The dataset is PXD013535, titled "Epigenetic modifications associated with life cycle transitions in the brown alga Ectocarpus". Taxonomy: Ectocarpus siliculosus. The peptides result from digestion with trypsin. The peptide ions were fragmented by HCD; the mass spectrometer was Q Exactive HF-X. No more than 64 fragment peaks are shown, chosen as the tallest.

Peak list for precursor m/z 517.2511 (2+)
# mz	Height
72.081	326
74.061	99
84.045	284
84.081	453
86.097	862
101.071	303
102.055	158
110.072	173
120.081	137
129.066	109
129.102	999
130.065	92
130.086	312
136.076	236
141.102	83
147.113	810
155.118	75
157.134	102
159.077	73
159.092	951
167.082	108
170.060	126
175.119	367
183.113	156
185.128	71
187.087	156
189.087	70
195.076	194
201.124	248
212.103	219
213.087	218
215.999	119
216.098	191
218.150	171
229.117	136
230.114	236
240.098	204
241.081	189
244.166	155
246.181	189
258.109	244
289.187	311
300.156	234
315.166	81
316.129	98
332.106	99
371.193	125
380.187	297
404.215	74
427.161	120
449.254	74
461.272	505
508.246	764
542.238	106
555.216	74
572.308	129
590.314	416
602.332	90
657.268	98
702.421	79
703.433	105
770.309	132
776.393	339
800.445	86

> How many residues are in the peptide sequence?
The peptide is 8 residues long.

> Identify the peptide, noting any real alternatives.
QEWESQVK
Probability correct: 99%
Alternatives: none in contention

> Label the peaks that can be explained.
m/z 147.113: y1
m/z 246.181: y2
m/z 461.272: y4
m/z 590.314: y5
m/z 776.393: y6
m/z 258.109: b2
m/z 129.102: y1-H2O
m/z 130.086: y1-NH3
m/z 572.308: y5-H2O
m/z 380.187: y6-NH3²⁺
m/z 240.098: b2-H2O
m/z 241.081: b2-NH3
m/z 427.161: b3-NH3
m/z 555.216: b4-H2O
m/z 770.309: b6-H2O
m/z 101.071: a1
m/z 230.114: a2
m/z 508.246: parent-H2O²⁺
m/z 216.098: int(SQ)
m/z 315.166: int(SQV)
m/z 316.129: int(EW)
m/z 72.081: V immonium
m/z 84.045: E-H2O immonium
m/z 84.081: K-NH3 immonium
m/z 102.055: E immonium
m/z 159.092: W immonium

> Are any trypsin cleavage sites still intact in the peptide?
None.